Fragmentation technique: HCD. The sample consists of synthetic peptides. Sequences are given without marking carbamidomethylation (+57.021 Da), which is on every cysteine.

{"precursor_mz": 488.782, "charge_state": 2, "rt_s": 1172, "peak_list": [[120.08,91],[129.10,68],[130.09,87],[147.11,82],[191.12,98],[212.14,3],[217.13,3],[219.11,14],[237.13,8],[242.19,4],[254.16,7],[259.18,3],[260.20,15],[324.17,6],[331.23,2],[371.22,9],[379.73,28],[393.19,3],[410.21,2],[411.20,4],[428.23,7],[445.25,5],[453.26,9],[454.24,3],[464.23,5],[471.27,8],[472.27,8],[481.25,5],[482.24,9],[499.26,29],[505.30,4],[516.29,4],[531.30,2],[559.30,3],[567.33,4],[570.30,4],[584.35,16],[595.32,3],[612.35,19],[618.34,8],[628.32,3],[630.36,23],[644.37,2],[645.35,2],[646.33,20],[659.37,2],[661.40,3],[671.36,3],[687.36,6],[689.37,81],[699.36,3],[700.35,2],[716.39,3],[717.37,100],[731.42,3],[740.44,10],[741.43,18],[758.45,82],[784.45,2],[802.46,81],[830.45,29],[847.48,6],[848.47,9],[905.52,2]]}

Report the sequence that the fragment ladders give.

The precursor m/z of 488.782 at charge 2+ translates to a neutral mass of 975.549 Da.

Reading from the C-terminal end, the y series starts at water plus a proton (19.018):
y1 147.11: +128.09 = K
y2 260.20: +113.09 = L/I
y3 331.23: +71.03 = A
y5 505.30: +174.07 = a gap consistent with S + S
y6 661.40: +156.10 = R
y7 758.45: +97.05 = P
y8 905.52: +147.07 = F
From the final y ion to the full peptide (MH+): 71.04 = A

The b series is read from the N-terminus and starts from a proton (1.007):
b2 219.11: +218.10 = perhaps A + F (order unknown)
b4 472.27: +253.16 = perhaps P + R (order unknown)
b5 559.30: +87.03 = S
b6 646.33: +87.03 = S
b7 717.37: +71.04 = A
b8 830.45: +113.08 = L/I
Spacing between the final b ion and MH+ minus water: 128.10 = K

Match = AFPRSSALK, mass (calc.) = 975.550 Da. The masses do not tell L from I, so that choice is not read from the ladders.

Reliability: 99%
Ions assigned: 147.11 [y1] | 260.20 [y2] | 331.23 [y3] | 505.30 [y5] | 661.40 [y6] | 758.45 [y7] | 379.73 [y7 2+] | 905.52 [y8] | 453.26 [y8 2+] | 219.11 [b2] | 472.27 [b4] | 559.30 [b5] | 646.33 [b6] | 717.37 [b7] | 830.45 [b8] | 129.10 [y1-H2O] | 130.09 [y1-NH3] | 242.19 [y2-H2O] | 644.37 [y6-NH3] | 740.44 [y7-H2O] | 741.43 [y7-NH3] | 371.22 [y7-NH3 2+] | 628.32 [b6-H2O] | 699.36 [b7-H2O] | 191.12 [a2] | 531.30 [a5] | 618.34 [a6] | 689.37 [a7] | 802.46 [a8] | 254.16 [int. PR] | 428.23 [int. PRSS] | 499.26 [int. PRSSA] | 612.35 [int. PRSSAL] | 120.08 [imm(F)]